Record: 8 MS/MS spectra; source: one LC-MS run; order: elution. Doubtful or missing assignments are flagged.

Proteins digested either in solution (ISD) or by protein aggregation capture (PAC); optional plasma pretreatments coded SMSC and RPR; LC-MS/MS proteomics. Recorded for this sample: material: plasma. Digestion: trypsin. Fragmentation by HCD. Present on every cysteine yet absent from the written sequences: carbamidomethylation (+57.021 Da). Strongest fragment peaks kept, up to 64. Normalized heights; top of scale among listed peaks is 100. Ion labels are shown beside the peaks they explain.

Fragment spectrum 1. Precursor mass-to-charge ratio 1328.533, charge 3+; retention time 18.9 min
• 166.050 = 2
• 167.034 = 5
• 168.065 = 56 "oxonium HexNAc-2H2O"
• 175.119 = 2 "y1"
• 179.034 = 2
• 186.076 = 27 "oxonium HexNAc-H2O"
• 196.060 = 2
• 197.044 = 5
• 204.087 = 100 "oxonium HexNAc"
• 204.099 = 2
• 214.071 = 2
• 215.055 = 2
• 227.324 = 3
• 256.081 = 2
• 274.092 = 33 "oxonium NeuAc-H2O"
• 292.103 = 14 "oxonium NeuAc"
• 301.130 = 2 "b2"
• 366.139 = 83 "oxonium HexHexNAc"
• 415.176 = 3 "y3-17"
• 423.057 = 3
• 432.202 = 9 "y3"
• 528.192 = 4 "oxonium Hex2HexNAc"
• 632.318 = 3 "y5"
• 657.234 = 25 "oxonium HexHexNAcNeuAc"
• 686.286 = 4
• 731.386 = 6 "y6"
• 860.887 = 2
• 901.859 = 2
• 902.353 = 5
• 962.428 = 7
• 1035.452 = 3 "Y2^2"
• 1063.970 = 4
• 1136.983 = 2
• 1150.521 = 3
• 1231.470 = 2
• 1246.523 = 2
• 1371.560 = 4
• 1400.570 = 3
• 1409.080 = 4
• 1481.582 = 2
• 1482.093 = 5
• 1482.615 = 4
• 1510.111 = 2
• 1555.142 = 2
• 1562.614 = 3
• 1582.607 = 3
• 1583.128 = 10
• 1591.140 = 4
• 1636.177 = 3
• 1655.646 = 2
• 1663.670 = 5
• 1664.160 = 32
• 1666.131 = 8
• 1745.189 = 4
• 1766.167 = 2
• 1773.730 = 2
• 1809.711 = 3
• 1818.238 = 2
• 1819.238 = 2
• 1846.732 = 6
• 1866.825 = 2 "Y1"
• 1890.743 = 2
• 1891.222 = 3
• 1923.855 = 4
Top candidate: HYTN[Glycan:HexNAc6Hex5NeuAc1]SSQDVTVPCR, 90%
Chemical formula: C157H251N29O88S
Share of listed intensity explained: 66%
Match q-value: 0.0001

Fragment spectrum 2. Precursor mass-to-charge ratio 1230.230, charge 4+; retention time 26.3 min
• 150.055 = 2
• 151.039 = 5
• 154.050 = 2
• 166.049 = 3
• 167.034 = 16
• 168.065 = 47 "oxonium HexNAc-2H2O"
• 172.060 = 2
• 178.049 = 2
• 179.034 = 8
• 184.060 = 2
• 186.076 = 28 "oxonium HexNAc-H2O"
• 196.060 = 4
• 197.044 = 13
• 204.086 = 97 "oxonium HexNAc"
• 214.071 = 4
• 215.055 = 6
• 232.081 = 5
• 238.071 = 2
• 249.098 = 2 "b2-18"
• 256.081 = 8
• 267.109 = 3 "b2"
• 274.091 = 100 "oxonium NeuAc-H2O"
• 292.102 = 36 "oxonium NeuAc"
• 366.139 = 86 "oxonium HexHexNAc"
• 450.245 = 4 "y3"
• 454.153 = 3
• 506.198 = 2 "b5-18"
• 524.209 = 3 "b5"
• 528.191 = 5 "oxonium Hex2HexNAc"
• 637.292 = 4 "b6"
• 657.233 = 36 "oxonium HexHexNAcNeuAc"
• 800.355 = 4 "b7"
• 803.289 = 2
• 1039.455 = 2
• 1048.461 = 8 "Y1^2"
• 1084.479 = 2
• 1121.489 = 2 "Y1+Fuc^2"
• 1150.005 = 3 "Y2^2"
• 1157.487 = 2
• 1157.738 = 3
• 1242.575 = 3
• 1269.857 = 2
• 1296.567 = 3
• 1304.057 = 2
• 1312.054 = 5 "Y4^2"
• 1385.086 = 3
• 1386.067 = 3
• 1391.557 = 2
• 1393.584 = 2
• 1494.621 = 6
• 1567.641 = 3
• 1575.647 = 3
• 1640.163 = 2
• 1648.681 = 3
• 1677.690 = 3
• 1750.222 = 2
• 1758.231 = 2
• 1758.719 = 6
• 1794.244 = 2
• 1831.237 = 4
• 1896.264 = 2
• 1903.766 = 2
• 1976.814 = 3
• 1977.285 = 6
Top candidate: EHEGAIYPDNTTDFQR carrying about 3024 Da of N-glycan of unsettled composition, taking the precursor as the M+1 isotope peak, 90%

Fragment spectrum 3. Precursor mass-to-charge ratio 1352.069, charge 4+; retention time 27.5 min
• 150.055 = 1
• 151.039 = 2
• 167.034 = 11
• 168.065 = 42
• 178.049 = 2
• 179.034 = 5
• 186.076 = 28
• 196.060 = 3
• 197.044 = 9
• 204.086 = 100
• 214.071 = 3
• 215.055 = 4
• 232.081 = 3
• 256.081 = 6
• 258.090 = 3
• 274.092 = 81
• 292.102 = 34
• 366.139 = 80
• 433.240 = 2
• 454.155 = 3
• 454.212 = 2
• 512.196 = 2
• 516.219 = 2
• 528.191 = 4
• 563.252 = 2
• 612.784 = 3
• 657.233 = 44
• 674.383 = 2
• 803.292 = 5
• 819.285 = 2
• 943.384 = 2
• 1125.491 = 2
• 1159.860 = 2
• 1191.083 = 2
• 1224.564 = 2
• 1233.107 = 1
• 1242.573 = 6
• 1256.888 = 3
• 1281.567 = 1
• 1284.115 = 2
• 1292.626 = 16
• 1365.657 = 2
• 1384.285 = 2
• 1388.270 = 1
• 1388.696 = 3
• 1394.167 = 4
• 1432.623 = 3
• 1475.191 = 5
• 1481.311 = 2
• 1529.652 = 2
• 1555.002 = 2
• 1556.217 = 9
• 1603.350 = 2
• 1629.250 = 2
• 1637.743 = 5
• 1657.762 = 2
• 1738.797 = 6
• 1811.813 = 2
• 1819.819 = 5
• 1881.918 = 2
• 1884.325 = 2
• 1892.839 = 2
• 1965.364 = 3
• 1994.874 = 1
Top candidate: unknown

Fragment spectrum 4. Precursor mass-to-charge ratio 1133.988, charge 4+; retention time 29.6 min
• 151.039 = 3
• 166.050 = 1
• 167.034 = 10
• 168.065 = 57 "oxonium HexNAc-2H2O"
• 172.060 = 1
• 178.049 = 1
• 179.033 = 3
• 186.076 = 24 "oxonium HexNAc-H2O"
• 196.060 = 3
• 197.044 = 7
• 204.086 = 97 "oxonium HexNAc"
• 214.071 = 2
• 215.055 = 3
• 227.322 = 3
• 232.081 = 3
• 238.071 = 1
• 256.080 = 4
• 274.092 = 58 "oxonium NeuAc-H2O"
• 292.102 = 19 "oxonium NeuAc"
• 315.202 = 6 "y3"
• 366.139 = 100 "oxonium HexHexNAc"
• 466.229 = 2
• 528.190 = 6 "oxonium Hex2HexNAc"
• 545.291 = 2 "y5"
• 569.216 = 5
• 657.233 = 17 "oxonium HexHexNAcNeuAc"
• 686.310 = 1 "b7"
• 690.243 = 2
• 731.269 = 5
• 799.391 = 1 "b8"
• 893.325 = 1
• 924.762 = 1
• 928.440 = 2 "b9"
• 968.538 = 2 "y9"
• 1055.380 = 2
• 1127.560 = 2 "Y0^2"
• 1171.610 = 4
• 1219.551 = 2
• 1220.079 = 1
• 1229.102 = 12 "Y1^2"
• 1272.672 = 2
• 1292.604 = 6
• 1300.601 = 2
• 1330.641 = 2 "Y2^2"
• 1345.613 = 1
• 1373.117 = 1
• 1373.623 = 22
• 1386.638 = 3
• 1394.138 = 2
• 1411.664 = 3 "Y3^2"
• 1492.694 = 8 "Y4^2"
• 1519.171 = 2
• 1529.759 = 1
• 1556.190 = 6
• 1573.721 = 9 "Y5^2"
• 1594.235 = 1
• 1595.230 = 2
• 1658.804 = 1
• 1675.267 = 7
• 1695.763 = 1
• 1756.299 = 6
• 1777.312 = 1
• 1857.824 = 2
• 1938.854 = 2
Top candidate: ADGTVNQIEGEATPVN[Glycan:HexNAc5Hex6NeuAc1]LTEPAK, 90%
Chemical formula: C182H298N32O100
Share of listed intensity explained: 75%
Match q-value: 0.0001

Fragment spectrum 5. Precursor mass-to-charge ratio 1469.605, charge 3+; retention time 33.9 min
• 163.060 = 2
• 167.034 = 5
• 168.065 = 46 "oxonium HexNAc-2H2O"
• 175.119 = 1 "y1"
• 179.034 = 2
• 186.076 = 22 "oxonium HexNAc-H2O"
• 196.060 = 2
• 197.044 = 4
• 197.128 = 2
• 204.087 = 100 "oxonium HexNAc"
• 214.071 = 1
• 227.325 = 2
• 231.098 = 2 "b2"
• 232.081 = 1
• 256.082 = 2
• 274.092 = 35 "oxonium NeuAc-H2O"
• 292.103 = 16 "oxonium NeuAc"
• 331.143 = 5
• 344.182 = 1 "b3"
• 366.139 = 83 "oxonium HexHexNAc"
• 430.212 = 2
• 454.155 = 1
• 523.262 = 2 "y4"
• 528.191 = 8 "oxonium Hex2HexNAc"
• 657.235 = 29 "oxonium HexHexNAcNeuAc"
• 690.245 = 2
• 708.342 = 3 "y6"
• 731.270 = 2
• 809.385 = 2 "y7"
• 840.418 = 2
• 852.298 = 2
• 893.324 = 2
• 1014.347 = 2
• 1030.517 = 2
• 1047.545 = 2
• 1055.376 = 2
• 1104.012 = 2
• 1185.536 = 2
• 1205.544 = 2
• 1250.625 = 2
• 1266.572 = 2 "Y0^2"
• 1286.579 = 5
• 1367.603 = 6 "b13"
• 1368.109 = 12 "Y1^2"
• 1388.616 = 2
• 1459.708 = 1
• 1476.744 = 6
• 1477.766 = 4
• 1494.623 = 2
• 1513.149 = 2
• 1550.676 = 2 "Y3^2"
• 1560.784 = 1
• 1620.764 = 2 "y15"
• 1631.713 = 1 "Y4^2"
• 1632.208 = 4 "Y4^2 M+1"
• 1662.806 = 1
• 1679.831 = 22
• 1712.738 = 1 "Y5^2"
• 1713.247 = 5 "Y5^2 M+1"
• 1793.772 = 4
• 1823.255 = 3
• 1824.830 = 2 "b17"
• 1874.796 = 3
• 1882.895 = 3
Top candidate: TELFSSSCPGGIMLN[Glycan:HexNAc3Hex6NeuAc1]ETGQGYQR isolated at M+2, 90%
Chemical formula: C177H282N34O91S2
Share of listed intensity explained: 77%
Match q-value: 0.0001

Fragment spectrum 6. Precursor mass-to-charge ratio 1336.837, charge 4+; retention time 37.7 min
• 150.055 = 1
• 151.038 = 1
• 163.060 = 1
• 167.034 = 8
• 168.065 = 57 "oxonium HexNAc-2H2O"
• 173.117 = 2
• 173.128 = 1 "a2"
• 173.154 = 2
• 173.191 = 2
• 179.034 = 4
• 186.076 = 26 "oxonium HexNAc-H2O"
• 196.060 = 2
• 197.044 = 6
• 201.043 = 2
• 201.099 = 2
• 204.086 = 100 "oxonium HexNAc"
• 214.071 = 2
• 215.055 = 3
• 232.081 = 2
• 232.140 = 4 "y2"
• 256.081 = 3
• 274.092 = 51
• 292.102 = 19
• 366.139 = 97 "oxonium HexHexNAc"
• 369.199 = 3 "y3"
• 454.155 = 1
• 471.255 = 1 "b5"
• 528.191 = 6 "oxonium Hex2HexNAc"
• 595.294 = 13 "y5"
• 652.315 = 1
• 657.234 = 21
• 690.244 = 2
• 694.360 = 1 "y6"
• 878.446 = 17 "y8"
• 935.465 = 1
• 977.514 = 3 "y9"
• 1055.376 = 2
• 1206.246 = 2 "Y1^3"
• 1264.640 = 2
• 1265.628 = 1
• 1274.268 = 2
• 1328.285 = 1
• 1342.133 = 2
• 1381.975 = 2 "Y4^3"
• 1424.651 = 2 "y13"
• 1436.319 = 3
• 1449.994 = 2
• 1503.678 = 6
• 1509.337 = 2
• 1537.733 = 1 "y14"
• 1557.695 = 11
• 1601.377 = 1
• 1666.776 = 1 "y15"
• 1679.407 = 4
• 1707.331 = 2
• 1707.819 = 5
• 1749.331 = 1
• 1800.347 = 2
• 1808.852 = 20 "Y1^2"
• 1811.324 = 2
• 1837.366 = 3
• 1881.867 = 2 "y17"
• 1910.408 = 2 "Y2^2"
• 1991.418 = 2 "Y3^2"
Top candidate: SLGNVNFTVSAEALESQELCGTEVPSVPEHGR, glycosylated (about 1931 Da of glycan, composition uncertain), 90%

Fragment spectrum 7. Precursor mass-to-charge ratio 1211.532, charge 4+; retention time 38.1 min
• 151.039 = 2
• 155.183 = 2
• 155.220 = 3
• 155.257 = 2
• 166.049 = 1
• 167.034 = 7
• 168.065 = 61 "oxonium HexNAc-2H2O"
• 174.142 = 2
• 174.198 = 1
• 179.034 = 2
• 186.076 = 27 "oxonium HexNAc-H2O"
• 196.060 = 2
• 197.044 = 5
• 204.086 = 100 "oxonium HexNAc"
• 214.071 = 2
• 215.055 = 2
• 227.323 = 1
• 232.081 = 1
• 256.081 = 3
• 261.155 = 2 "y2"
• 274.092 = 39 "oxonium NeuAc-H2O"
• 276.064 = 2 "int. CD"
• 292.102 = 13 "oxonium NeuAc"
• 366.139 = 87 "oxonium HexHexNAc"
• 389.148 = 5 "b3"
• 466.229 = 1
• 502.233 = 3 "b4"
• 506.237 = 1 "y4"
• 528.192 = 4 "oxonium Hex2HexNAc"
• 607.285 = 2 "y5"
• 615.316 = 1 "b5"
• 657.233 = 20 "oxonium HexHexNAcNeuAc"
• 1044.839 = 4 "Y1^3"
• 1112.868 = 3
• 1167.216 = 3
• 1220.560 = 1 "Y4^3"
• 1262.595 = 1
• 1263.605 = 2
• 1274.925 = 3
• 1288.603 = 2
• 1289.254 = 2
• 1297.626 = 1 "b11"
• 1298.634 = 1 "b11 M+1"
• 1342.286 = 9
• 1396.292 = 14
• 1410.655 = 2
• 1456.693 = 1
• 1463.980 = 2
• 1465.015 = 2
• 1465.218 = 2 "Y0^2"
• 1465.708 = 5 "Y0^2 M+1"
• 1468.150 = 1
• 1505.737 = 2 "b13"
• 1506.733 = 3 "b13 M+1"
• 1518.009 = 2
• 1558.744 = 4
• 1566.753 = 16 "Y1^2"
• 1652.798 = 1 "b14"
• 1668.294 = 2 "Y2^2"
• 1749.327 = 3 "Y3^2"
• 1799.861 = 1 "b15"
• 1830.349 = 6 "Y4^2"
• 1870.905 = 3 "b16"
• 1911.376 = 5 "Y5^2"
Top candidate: ICDLLVANNHFAHFFAPQN[Glycan:HexNAc4Hex5NeuAc1]LTNMNK, 90%
Chemical formula: C204H316N42O89S2
Share of listed intensity explained: 82%
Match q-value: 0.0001

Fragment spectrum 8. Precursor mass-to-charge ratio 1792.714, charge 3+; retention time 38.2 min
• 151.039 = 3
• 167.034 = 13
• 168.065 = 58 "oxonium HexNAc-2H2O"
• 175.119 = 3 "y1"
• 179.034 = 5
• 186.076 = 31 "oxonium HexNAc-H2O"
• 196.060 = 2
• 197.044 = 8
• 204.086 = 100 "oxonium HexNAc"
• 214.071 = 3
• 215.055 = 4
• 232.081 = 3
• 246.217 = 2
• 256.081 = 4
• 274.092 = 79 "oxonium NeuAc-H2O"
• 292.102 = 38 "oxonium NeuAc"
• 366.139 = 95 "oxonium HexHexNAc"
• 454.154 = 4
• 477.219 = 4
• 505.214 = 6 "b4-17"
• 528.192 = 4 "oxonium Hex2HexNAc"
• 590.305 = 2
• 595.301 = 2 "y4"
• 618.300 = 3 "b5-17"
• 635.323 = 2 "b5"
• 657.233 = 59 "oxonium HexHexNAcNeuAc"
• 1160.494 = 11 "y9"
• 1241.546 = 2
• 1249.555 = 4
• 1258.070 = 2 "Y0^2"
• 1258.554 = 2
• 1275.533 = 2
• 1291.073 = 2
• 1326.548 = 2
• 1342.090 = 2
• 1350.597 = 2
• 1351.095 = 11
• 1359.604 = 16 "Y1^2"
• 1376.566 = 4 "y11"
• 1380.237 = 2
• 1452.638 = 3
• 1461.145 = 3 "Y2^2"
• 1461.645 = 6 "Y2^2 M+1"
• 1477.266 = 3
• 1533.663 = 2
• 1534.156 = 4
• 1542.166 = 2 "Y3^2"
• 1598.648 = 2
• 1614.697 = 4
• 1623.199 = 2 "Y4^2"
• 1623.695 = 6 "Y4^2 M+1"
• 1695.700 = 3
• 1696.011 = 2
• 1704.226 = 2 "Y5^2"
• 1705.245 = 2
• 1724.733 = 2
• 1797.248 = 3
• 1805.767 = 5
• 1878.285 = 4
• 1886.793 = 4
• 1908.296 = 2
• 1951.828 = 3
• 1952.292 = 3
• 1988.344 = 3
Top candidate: QQQHLFGSNVTDCSGNFCLFR with an N-glycan of composition HexNAc5Hex6NeuAc3 (+2861.000 Da); the site is not settled, 90%